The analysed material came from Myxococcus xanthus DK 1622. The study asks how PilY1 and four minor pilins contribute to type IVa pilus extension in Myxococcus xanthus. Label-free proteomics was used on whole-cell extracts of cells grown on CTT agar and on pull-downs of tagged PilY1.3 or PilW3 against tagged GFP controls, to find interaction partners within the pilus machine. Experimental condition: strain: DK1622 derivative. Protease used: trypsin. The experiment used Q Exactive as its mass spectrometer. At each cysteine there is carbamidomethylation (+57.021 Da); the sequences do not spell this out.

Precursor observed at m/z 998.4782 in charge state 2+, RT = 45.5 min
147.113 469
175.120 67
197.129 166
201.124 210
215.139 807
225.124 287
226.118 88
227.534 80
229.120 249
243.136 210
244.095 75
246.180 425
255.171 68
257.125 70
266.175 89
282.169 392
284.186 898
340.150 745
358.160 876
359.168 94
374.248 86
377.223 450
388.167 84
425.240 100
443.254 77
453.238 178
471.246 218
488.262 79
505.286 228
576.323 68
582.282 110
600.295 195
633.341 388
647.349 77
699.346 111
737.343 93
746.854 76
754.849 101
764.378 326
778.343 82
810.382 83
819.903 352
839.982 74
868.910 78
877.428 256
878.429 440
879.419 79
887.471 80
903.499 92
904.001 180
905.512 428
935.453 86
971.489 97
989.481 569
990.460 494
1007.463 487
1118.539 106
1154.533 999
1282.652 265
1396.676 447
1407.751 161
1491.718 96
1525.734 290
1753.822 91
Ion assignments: 147.113 y1+ | 246.180 y2+ | 377.223 y3+ | 505.286 y4+ | 576.323 y5+ | 633.341 y6+ | 764.378 y7+ | 878.429 y8+ | 1007.463 y9+ | 1154.533 y10+ | 1282.652 y11+ | 1396.676 y12+ | 1525.734 y13+ | 819.903 y14++ | 1753.822 y15+ | 877.428 y15++ | 243.136 b2+ | 358.160 b3+ | 471.246 b4+ | 600.295 b5+ | 989.481 b8+ | 1118.539 b9+ | 810.382 b14++ | 488.262 y4-NH3+ | 754.849 y13-NH3++ | 868.910 y15-NH3++ | 225.124 b2-H2O+ | 340.150 b3-H2O+ | 453.238 b4-H2O+ | 582.282 b5-H2O+ | 971.489 b8-H2O+ | 737.343 b13-H2O++ | 215.139 a2+ | 443.254 a4+ | 201.124 internal ID-CO | 229.120 internal ID | 244.095 internal EN | 257.125 internal GAQ | 388.167 internal MGAQ
Best candidate: EIDLENKFENMGAQMVK, high, 99%
Calculated mass: 1994.9441 Da; Precursor error: -1.2 ppm; Backbone bonds with an ion: 15 of 16; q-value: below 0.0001; From protein: Chaperonin GroEL 1 (groEL1, Q1D3Y5); Organism: Myxococcus xanthus; Residues whose order the peaks leave open: E1-I2